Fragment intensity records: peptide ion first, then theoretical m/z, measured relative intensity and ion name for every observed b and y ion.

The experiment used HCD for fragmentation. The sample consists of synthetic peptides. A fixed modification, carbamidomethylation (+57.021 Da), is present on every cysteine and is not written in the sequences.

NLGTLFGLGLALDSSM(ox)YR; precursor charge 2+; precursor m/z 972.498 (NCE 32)
[175.119,133] (y1)
[228.134,795] (b2)
[285.156,245] (b3)
[338.182,102] (y2)
[386.203,357] (b4)
[485.218,31] (y3)
[499.287,82] (b5)
[572.250,61] (y4)
[646.356,71] (b6)
[659.282,500] (y5)
[703.377,51] (b7)
[774.309,316] (y6)
[873.483,31] (b9)
[887.393,357] (y7)
[958.430,581] (y8)
[1057.604,20] (b11)
[1071.514,214] (y9)
[1128.535,999] (y10)
[1241.620,224] (y11)
[1298.641,805] (y12)
[1445.709,510] (y13)
[1558.793,133] (y14)
[1716.863,82] (y16)

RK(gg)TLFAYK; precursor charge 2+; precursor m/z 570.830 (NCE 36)
[147.113,619] (y1)
[307.193,20] (b4++)
[310.176,440] (y2)
[380.727,50] (b5++)
[381.213,110] (y3)
[399.246,20] (b2)
[416.245,40] (b6++)
[500.294,40] (b3)
[528.282,30] (y4)
[613.378,220] (b4)
[742.413,20] (y6)
[760.446,450] (b5)
[831.484,999] (b6)
[994.547,260] (b7)

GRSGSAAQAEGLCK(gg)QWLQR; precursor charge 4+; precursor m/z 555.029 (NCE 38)
[175.119,310] (y1)
[214.130,20] (b2)
[258.630,40] (b6++)
[294.148,160] (b7++)
[303.178,340] (y2)
[358.183,80] (b4)
[393.696,40] (b9++)
[416.262,430] (y3)
[445.215,160] (b5)
[516.253,999] (b6)
[543.270,20] (b12++)
[566.788,100] (y7++)
[587.290,689] (b7)
[602.341,629] (y4)
[623.330,20] (y8++)
[651.840,20] (y9++)
[715.348,280] (b8)
[730.399,549] (y5)
[786.385,70] (b9)
[972.537,290] (y6)
[1085.533,30] (b12)
[1132.568,320] (y7)
[1245.652,30] (y8)
[1302.674,70] (y9)

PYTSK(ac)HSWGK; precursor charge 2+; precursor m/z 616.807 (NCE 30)
[147.113,310] (y1)
[204.134,300] (y2)
[261.123,410] (b2)
[362.171,120] (b3)
[390.214,180] (y3)
[477.246,220] (y4)
[486.749,230] (y8++)
[568.280,320] (y9++)
[614.305,200] (y5)
[619.309,30] (b5)
[756.367,50] (b6)
[784.410,120] (y6)
[843.400,160] (b7)
[871.442,310] (y7)
[972.490,999] (y8)
[1029.479,40] (b8)
[1135.553,420] (y9)

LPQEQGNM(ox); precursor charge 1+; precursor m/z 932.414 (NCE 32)
[166.053,202] (y1)
[211.144,353] (b2)
[280.096,232] (y2)
[339.203,313] (b3)
[465.176,313] (y4)
[468.245,767] (b4)
[596.304,908] (b5)
[653.325,293] (b6)
[819.330,999] (y7)

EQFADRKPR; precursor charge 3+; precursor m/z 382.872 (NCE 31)
[175.119,90] (y1)
[258.108,10] (b2)
[272.172,70] (y2)
[278.688,260] (y4++)
[336.201,180] (y5++)
[371.720,609] (y6++)
[400.267,40] (y3)
[445.254,999] (y7++)
[509.283,100] (y8++)

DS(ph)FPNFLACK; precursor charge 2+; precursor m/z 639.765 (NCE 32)
[147.113,160] (y1)
[283.033,20] (b2)
[307.143,140] (y2)
[378.181,170] (y3)
[425.218,280] (y7++)
[491.265,100] (y4)
[638.333,130] (y5)
[752.376,120] (y6)
[849.429,999] (y7)
[996.497,20] (y8)

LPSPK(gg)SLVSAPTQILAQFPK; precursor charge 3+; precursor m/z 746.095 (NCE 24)
[147.113,20] (y1)
[211.144,30] (b2)
[244.166,100] (y2)
[298.176,50] (b3)
[391.234,110] (y3)
[468.779,50] (b8++)
[512.295,40] (b9++)
[519.293,60] (y4)
[547.814,150] (b10++)
[571.832,999] (y10++)
[590.330,250] (y5)
[596.340,40] (b11++)
[607.351,140] (y11++)
[646.864,40] (b12++)
[703.414,509] (y6)
[710.893,150] (b13++)
[767.435,190] (b14++)
[816.498,260] (y7)
[823.977,60] (b15++)
[837.483,50] (b7)
[859.496,50] (b16++)
[923.525,40] (b17++)
[936.551,160] (b8)
[944.556,200] (y8)
[997.060,60] (b18++)
[1013.570,40] (y18++)
[1023.583,90] (b9)
[1045.604,130] (y9)
[1094.620,599] (b10)
[1142.657,559] (y10)
[1213.694,40] (y11)
[1300.726,50] (y12)

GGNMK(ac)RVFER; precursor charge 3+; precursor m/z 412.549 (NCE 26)
[115.050,180] (b2)
[175.119,110] (y1)
[229.093,80] (b3)
[304.162,70] (y2)
[353.703,300] (y5++)
[360.134,10] (b4)
[438.756,669] (y6++)
[451.230,210] (y3)
[504.276,999] (y7++)
[550.298,80] (y4)
[561.298,979] (y8++)
[589.809,70] (y9++)

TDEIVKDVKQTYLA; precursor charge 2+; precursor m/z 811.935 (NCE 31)
[203.139,149] (y2)
[217.082,393] (b2)
[346.124,999] (b3)
[366.202,42] (y3)
[459.209,500] (b4)
[467.250,21] (y4)
[533.301,21] (y9++)
[558.277,170] (b5)
[578.814,64] (b10++)
[582.835,21] (y10++)
[595.309,21] (y5)
[629.338,74] (b11++)
[639.377,32] (y11++)
[686.372,42] (b6)
[703.898,106] (y12++)
[710.870,128] (b12++)
[723.404,117] (y6)
[767.412,159] (b13++)
[801.399,170] (b7)
[822.472,74] (y7)
[900.467,266] (b8)
[937.499,96] (y8)
[1028.562,64] (b9)
[1065.594,223] (y9)
[1156.621,85] (b10)
[1164.662,159] (y10)
[1257.668,64] (b11)
[1277.746,21] (y11)
[1420.732,21] (b12)

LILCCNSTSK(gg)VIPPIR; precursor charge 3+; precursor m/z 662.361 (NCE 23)
[175.119,60] (y1)
[227.175,340] (b2)
[241.658,80] (y4++)
[340.259,60] (b3)
[385.256,20] (y3)
[468.803,40] (y7++)
[482.309,999] (y4)
[512.319,40] (y8++)
[595.393,280] (y5)
[646.310,60] (b10++)
[694.461,140] (y6)
[695.844,210] (b11++)
[743.396,110] (y12++)
[752.387,170] (b12++)
[823.411,230] (y13++)
[879.953,799] (y14++)
[962.443,50] (b8)

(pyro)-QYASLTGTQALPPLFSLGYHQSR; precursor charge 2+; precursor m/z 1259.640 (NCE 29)
[175.119,20] (y1)
[262.151,40] (y2)
[346.140,30] (b3)
[390.210,50] (y3)
[433.172,90] (b4)
[527.268,80] (y4)
[546.256,100] (b5)
[647.304,220] (b6)
[652.841,10] (y11++)
[690.332,20] (y5)
[701.367,310] (y12++)
[704.325,30] (b7)
[747.353,70] (y6)
[805.373,90] (b8)
[860.437,30] (y7)
[933.431,30] (b9)
[947.469,80] (y8)
[1004.468,390] (b10)
[1094.538,50] (y9)
[1117.552,30] (b11)
[1207.622,10] (y10)
[1304.675,80] (y11)
[1401.727,999] (y12)
[1514.811,90] (y13)
[1585.849,50] (y14)
[1713.907,20] (y15)